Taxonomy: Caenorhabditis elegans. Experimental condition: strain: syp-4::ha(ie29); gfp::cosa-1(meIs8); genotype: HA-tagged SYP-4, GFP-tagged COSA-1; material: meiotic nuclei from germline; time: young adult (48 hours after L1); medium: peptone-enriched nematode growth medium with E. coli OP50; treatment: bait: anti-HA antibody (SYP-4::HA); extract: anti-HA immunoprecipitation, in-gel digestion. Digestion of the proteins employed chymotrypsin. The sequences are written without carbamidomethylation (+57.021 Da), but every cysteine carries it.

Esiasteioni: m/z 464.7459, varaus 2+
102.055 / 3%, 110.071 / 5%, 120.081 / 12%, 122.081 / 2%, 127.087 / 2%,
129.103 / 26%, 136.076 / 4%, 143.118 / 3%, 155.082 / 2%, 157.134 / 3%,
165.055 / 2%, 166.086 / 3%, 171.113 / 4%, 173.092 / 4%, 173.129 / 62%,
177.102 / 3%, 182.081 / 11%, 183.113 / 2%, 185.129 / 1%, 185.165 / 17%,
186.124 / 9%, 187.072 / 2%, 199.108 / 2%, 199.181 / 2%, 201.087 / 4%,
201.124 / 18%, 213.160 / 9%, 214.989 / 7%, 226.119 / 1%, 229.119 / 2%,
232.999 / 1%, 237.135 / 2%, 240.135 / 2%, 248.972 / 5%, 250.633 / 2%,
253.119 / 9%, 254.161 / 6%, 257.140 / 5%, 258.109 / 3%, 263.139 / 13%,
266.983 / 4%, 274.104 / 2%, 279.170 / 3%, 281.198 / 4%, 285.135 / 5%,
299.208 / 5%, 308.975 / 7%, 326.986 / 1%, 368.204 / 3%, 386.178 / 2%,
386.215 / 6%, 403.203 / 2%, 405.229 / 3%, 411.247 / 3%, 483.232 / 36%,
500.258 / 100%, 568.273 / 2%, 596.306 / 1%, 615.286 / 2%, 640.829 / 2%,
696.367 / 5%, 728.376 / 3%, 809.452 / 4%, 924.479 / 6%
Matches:
1. SLLDPRNN	98%
Elemental formula: C38H65N13O14
Theoretical neutral mass: 927.4774 Da
Precursor mass error: -0.2 ppm
Source protein: Mitochondrial scaffolding protein 1 (mics-1, Q22638)
Residues: 231-238
Taxon: Caenorhabditis elegans
Neutral mass: 927.477 Da
Cleavage: one end was not made by the enzyme
Peaks accounted for:
m/z 403.203: y3
m/z 500.258: y4
m/z 250.633: y4++
m/z 615.286: y5
m/z 728.376: y6
m/z 201.124: b2
m/z 386.178: y3-NH3
m/z 483.232: y4-NH3
m/z 183.113: b2-H2O
m/z 173.129: a2
m/z 229.119: int(LD)
m/z 254.161: int(PR)
m/z 368.204: int(PRN)